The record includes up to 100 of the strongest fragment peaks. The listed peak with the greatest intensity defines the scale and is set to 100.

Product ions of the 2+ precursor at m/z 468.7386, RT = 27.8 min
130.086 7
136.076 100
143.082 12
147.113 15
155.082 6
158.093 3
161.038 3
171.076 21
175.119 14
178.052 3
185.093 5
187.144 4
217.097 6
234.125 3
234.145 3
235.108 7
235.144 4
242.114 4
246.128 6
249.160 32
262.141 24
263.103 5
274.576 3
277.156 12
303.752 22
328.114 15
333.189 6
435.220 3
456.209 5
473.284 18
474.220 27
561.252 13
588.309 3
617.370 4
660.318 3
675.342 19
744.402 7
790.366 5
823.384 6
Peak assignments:
y1-NH3	130.086
imm. Y	136.076
y1	147.113
int. SP	185.093
a2	249.160
y2	262.141
b2	277.156
int. PDD	328.114
y4-H2O	456.209
y4	474.220
y5	561.252
y6	660.318
b6	675.342
b7	790.366
y7	823.384
Sequences that fit:
  LYVSPDDK [99%]
Precursor mass error: +2.8 ppm | Cleavages seen: 6 of 7

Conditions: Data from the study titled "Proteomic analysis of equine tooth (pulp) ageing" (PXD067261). Species sampled: Equus caballus. Recorded for this sample: material: dental pulp of cheek tooth; extract: guanidine hydrochloride extract. Proteolysis was carried out with trypsin. Analysis was carried out on Q Exactive HF.